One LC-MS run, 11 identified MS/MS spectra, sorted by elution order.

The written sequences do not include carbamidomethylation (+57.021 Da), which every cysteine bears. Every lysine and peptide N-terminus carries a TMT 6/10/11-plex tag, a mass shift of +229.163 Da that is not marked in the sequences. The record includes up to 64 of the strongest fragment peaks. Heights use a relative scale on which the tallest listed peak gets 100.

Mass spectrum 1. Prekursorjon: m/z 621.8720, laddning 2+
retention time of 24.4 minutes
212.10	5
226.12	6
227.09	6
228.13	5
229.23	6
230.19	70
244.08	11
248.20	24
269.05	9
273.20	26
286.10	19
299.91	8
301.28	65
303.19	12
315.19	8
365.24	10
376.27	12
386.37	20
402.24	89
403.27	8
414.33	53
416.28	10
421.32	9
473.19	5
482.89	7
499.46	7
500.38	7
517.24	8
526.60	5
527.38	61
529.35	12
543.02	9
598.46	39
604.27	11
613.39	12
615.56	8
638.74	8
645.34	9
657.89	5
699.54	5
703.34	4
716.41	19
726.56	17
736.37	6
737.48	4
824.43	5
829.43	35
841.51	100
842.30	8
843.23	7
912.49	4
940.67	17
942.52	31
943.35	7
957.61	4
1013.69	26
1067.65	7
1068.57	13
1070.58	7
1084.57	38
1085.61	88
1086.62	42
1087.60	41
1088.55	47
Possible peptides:
#1 AILAQDVQR	0.99
Precursor mass error: -0.0 ppm | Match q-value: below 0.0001 | Protein match: Adhesion G protein-coupled receptor F5 (Adgrf5, G5E8Q8) | Position in protein: 906-914 | Observed mass: 1241.729 Da
Fragment annotation: {"a1": 273.20, "y2-NH3": 286.10, "b1": 301.28, "y2": 303.19, "a2": 386.37, "y3": 402.24, "y3 13C": 403.27, "b2": 414.33, "a3": 499.46, "y4": 517.24, "b3": 527.38, "b4": 598.46, "y5": 645.34, "y6": 716.41, "b5": 726.56, "b6-NH3": 824.43, "y7": 829.43, "b6": 841.51, "a7": 912.49, "b7": 940.67, "y8": 942.52, "y8 13C": 943.35, "b8": 1068.57}

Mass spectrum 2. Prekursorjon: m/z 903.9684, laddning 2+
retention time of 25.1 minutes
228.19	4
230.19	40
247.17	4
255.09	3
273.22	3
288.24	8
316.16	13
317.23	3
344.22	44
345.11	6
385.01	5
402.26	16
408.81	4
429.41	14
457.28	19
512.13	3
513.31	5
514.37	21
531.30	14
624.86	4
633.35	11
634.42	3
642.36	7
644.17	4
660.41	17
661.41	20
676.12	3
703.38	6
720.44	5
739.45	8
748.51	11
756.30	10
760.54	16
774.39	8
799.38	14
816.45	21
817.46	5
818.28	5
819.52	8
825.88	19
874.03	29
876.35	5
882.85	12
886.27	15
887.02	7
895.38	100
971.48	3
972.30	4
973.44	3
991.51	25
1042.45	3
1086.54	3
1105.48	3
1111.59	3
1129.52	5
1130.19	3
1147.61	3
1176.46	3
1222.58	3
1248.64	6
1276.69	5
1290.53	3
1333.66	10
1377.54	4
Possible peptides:
#1 NLGFSAGDREENIR	0.99
Precursor mass error: -0.0 ppm | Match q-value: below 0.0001 | Observed mass: 1805.922 Da
Fragment annotation: {"y2": 288.24, "a1": 316.16, "b1": 344.22, "y3": 402.26, "a2": 429.41, "b2": 457.28, "y4-H2O": 513.31, "b3": 514.37, "y4": 531.30, "a4": 633.35, "y5-H2O": 642.36, "y5": 660.41, "b4": 661.41, "a5": 720.44, "b5": 748.51, "b12^2": 760.54, "y6-NH3": 799.38, "y6": 816.45, "y6 13C": 817.46, "b6": 819.52, "b7": 876.35, "prec-H2O^2": 895.38, "y8-NH3": 971.48, "b8": 991.51, "y9-NH3": 1042.45, "b9": 1147.61, "a10": 1248.64, "b10": 1276.69, "y12-NH3": 1333.66}

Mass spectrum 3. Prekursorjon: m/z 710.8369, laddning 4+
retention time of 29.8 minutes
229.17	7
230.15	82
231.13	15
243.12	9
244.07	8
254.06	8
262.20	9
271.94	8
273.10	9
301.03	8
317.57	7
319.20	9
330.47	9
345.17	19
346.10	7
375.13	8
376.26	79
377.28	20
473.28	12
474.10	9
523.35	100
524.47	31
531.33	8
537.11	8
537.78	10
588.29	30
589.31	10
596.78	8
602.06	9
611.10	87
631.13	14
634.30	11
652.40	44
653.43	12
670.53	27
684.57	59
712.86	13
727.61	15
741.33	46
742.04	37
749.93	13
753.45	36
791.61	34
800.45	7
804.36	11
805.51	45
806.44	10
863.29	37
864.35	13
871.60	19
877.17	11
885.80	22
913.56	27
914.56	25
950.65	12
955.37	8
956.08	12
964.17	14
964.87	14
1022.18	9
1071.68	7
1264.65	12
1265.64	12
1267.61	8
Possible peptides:
#1 DQDCDKFNQCGTCTEFK	0.99
Precursor mass error: +0.0 ppm | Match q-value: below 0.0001 | Protein match: Cathepsin Z (Ctsz, Q9WUU7) | Position in protein: 163-179 | Observed mass: 2839.318 Da
Fragment annotation: {"y2^2": 262.20, "b1": 345.17, "y1": 376.26, "y1 13C": 377.28, "b2": 473.28, "y2": 523.35, "y2 13C": 524.47, "b3": 588.29, "b3 13C": 589.31, "b6^2": 611.10, "y3": 652.40, "y3 13C": 653.43, "b7^2": 684.57, "b8^2": 741.33, "y4": 753.45, "b9^2": 805.51, "b5": 863.29, "b5 13C": 864.35, "b10^2": 885.80, "y5": 913.56, "b12^2": 964.87, "y7": 1071.68}

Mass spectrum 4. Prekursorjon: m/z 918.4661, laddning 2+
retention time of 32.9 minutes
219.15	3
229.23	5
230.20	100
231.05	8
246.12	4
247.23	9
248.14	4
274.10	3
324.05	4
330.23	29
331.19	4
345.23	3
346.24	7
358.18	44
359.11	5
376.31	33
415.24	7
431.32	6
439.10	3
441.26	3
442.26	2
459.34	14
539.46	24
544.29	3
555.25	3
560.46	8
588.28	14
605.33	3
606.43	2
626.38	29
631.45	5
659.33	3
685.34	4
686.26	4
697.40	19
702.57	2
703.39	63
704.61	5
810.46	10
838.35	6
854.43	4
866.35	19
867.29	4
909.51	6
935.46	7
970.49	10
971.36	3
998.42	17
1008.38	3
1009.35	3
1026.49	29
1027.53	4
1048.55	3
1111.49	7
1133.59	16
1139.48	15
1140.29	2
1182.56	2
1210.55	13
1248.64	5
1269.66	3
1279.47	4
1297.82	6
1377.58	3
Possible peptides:
#1 QTEDYCLASYK	0.99
Precursor mass error: -0.0 ppm | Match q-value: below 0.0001 | Protein match: Kunitz-type protease inhibitor 1 (Spint1, Q9R097) | Position in protein: 239-249 | Observed mass: 1834.918 Da
Fragment annotation: {"a1": 330.23, "b1": 358.18, "b1 13C": 359.11, "y1": 376.31, "a2": 431.32, "b2-H2O": 441.26, "b2": 459.34, "y2": 539.46, "a3": 560.46, "b3": 588.28, "y3": 626.38, "b4-H2O": 685.34, "b4-NH3": 686.26, "y4": 697.40, "b4": 703.39, "y5": 810.46, "b5": 866.35, "b5 13C": 867.29, "prec-H2O^2": 909.51, "y6": 970.49, "y6 13C": 971.36, "a6": 998.42, "b6-H2O": 1008.38, "b6": 1026.49, "b6 13C": 1027.53, "a7": 1111.49, "y7": 1133.59, "b7": 1139.48, "b7 13C": 1140.29, "a8": 1182.56, "b8": 1210.55, "y8": 1248.64, "a9": 1269.66, "y9": 1377.58}

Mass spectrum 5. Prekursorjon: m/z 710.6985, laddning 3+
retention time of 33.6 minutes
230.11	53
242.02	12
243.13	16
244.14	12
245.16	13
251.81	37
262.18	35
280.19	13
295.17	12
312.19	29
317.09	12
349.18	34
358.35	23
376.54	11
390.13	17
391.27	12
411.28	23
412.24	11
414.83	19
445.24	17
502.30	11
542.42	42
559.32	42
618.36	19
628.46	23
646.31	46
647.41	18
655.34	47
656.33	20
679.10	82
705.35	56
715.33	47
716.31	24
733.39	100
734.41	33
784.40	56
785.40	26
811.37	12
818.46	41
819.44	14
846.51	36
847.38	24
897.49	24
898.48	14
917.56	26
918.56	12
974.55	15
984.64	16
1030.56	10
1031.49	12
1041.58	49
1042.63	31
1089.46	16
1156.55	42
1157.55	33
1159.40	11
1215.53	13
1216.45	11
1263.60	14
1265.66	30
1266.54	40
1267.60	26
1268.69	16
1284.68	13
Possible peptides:
#1 SQGGSSLQDGSLELMVHR	0.99
Precursor mass error: -0.1 ppm | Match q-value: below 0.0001 | Protein match: Lysosomal alpha-mannosidase (Man2b1, O09159) | Position in protein: 799-816 | Observed mass: 2129.074 Da
Fragment annotation: {"b3^2": 251.81, "y2-NH3": 295.17, "y2": 312.19, "b1": 317.09, "y3": 411.28, "b2": 445.24, "b3": 502.30, "y4": 542.42, "b4": 559.32, "a5": 618.36, "b5": 646.31, "b5 13C": 647.41, "y5": 655.34, "y5 13C": 656.33, "b6-H2O": 715.33, "b6": 733.39, "b6 13C": 734.41, "y6": 784.40, "y6 13C": 785.40, "b7": 846.51, "b7 13C": 847.38, "y7": 897.49, "y7 13C": 898.48, "b8": 974.55, "y8": 984.64, "y9": 1041.58, "y9 13C": 1042.63, "b9": 1089.46, "y10": 1156.55, "y10 13C": 1157.55, "y11": 1284.68}

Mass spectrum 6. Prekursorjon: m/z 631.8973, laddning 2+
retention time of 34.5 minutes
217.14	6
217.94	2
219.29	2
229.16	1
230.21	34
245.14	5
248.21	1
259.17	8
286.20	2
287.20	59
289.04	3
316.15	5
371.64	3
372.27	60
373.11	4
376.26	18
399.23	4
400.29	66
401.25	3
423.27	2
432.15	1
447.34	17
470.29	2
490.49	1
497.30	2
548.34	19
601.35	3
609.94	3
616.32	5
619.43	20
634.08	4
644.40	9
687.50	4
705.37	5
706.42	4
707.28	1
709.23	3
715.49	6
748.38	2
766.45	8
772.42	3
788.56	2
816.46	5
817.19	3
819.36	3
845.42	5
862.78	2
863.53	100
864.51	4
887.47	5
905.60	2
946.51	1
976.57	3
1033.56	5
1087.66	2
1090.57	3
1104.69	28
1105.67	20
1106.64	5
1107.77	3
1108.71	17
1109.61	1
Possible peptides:
#1 GIPFATAK	0.99
Precursor mass error: +0.0 ppm | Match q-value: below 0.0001 | Protein match: Bile salt-activated lipase (Cel, Q64285) | Position in protein: 53-60 | Observed mass: 1261.780 Da
Fragment annotation: {"a1": 259.17, "b1": 287.20, "a2": 372.27, "y1": 376.26, "b2": 400.29, "b2 13C": 401.25, "y2": 447.34, "b3": 497.30, "y3": 548.34, "y4-H2O": 601.35, "y4": 619.43, "b4": 644.40, "a5": 687.50, "b5": 715.49, "y5": 766.45, "b6": 816.46, "y6-H2O": 845.42, "y6": 863.53, "y6 13C": 864.51, "b7": 887.47, "y7": 976.57}

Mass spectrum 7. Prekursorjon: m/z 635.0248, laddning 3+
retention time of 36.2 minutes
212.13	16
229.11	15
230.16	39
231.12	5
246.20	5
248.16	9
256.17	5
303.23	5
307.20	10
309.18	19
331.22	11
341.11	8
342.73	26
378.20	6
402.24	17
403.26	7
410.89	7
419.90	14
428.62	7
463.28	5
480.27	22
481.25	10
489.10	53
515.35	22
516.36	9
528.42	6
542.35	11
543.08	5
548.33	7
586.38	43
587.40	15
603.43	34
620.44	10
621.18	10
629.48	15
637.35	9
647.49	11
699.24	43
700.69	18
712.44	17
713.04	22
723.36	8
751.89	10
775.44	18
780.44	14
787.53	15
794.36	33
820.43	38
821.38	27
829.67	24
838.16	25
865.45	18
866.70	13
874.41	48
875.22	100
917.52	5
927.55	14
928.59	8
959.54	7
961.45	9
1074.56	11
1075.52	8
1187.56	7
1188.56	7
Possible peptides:
#1 TALALLDRPNEYAAR	0.99
Precursor mass error: -0.0 ppm | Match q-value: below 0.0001 | Protein match: Annexin A13 (Anxa13, Q99JG3) | Position in protein: 80-94 | Observed mass: 1902.053 Da
Fragment annotation: {"y2-NH3": 229.11, "y2": 246.20, "a1": 303.23, "b1": 331.22, "b2": 402.24, "y7^2": 410.89, "y4-NH3": 463.28, "y4": 480.27, "y4 13C": 481.25, "y8^2": 489.10, "b3": 515.35, "b3 13C": 516.36, "b8^2": 542.35, "b4": 586.38, "b4 13C": 587.40, "b11^2": 712.44, "y6": 723.36, "y13^2": 751.89, "b12^2": 794.36, "y7": 820.43, "b13^2": 829.67, "b14^2": 865.45, "b7": 927.55, "b7 13C": 928.59, "y8-NH3": 959.54, "y10-NH3": 1187.56}

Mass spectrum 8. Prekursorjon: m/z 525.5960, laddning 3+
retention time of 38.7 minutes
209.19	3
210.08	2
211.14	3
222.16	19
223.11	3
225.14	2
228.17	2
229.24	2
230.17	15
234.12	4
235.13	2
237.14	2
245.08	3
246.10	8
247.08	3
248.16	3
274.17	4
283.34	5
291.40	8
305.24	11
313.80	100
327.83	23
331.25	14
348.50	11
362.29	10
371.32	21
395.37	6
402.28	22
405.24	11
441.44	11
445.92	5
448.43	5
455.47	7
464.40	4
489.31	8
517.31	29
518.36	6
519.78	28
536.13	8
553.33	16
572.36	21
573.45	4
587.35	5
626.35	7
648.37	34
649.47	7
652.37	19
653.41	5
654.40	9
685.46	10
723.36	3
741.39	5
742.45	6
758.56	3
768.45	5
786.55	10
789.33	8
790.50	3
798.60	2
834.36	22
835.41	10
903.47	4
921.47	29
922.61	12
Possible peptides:
#1 TWHSWMDNIR	0.99
Precursor mass error: -0.1 ppm | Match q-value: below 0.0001 | Protein match: Valine--tRNA ligase (Vars1, Q9Z1Q9) | Position in protein: 707-716 | Observed mass: 1573.766 Da
Fragment annotation: {"b3^2": 327.83, "b1": 331.25, "b4^2": 371.32, "y3": 402.28, "b5^2": 464.40, "a2": 489.31, "y4 or b2": 517.31, "prec-H2O^3": 519.78, "b7^2": 587.35, "a3": 626.35, "y5": 648.37, "y5 13C": 649.47, "b3": 654.40, "b4-H2O": 723.36, "b4": 741.39, "y6": 834.36, "y6 13C": 835.41, "y7-H2O": 903.47, "y7": 921.47, "y7 13C": 922.61}

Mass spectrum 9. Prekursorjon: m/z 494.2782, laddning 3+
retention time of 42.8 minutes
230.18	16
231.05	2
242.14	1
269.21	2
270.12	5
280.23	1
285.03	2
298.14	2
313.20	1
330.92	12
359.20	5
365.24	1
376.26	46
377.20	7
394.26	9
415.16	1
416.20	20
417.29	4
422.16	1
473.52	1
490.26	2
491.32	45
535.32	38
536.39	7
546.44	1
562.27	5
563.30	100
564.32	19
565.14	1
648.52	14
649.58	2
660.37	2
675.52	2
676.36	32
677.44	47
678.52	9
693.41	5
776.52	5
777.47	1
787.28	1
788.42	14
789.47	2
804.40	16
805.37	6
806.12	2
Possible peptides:
#1 EGFIQWDK	0.99
Precursor mass error: +0.0 ppm | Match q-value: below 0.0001 | Protein match: Cell surface A33 antigen (Gpa33, Q9JKA5) | Position in protein: 53-60 | Observed mass: 1479.813 Da
Fragment annotation: {"b1": 359.20, "y1": 376.26, "y1 13C": 377.20, "b2": 416.20, "b2 13C": 417.29, "y2": 491.32, "a3": 535.32, "y7^2": 562.27, "b3": 563.30, "b3 13C": 564.32, "b4": 676.36, "y3": 677.44, "y3 13C": 678.52, "y4-NH3": 788.42, "y4-NH3 13C": 789.47, "b5": 804.40}

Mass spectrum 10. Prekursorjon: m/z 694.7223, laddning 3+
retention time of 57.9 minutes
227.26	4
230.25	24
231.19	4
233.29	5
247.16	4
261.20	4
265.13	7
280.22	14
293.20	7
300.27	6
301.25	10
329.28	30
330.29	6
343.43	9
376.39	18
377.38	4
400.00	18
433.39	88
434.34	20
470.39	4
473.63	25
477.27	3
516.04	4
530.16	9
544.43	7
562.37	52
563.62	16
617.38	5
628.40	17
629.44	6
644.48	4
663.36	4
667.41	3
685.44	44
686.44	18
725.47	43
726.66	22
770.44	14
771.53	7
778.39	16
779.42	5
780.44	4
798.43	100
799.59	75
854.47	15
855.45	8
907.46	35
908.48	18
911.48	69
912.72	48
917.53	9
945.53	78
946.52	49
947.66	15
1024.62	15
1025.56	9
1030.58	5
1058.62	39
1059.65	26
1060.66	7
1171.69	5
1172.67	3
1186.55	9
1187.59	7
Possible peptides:
#1 VPSDGLFLIGEYEGK	0.99
Precursor mass error: +0.0 ppm | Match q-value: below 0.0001 | Protein match: Cadherin-17 (Cdh17, Q9R100) | Position in protein: 387-401 | Observed mass: 2081.145 Da
Fragment annotation: {"a1": 301.25, "b1": 329.28, "b5^2": 343.43, "y1": 376.39, "y1 13C": 377.38, "b6^2": 400.00, "y2": 433.39, "y2 13C": 434.34, "b7^2": 473.63, "b8^2": 530.16, "y3-H2O": 544.43, "y3": 562.37, "b4": 628.40, "b4 13C": 629.44, "b5-H2O": 667.41, "b5": 685.44, "b5 13C": 686.44, "y4": 725.47, "y4 13C": 726.66, "b6": 798.43, "y5": 854.47, "y5 13C": 855.45, "y6": 911.48, "b7": 945.53, "b7 13C": 946.52, "y7": 1024.62, "y7 13C": 1025.56, "b8": 1058.62, "b8 13C": 1059.65, "b9": 1171.69, "b9 13C": 1172.67}

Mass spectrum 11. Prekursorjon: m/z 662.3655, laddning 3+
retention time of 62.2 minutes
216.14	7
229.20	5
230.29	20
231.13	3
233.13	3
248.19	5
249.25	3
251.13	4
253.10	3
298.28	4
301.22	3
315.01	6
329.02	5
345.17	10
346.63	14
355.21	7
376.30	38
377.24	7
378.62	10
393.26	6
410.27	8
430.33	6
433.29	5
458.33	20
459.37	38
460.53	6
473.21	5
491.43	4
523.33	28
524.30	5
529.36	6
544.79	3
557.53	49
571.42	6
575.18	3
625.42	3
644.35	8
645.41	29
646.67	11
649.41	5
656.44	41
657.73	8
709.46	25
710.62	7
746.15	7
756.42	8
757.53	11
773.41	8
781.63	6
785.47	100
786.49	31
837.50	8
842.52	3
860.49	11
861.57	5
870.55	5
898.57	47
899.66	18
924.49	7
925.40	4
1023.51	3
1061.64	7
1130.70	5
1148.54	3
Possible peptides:
#1 DLVVELYSQWM(ox)K	0.99
Precursor mass error: +0.1 ppm | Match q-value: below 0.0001 | Protein match: Aminopeptidase N (Anpep, P97449) | Position in protein: 769-780 | Observed mass: 1984.075 Da
Fragment annotation: {"b1": 345.17, "y3^2": 355.21, "y1": 376.30, "y1 13C": 377.24, "a2": 430.33, "b2": 458.33, "y2": 523.33, "y2 13C": 524.30, "a3": 529.36, "b3": 557.53, "b4": 656.44, "y3": 709.46, "y3 13C": 710.62, "a5": 757.53, "b5": 785.47, "b5 13C": 786.49, "y4": 837.50, "b6": 898.57, "b6 13C": 899.66, "y5": 924.49, "y5 13C": 925.40, "b7": 1061.64, "b8-H2O": 1130.70}

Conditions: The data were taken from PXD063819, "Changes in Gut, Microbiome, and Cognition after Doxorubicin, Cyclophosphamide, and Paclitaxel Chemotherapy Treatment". The sample was prepared from Mus musculus. Proteolytic enzyme: trypsin. Measured on Orbitrap Eclipse. MS2 resolution: low (0.5 m/z tolerance).